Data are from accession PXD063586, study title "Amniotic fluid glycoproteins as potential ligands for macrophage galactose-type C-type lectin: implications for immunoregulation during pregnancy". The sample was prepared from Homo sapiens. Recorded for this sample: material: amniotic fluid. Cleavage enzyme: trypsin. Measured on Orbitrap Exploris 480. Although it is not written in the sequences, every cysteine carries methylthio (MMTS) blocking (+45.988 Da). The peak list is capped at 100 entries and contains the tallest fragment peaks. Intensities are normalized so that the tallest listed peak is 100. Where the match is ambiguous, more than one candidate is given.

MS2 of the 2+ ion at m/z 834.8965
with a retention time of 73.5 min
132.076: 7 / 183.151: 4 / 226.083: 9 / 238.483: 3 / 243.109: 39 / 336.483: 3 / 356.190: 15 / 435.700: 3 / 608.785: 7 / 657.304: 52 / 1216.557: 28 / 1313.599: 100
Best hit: NQLPPICYNYEIR - 90%
Precursor mass error: -0.9 ppm
Bond coverage: 3 of 12
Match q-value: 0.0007
Measured neutral mass: 1667.778 Da
Residues the ladder does not order: N1-Q2, P5-R13
Fragment annotation: 1216.56: y(9), 608.79: y(9)²⁺, 1313.60: y(10), 657.30: y(10)²⁺, 243.11: b(2), 356.19: b(3), 226.08: b(2)-NH3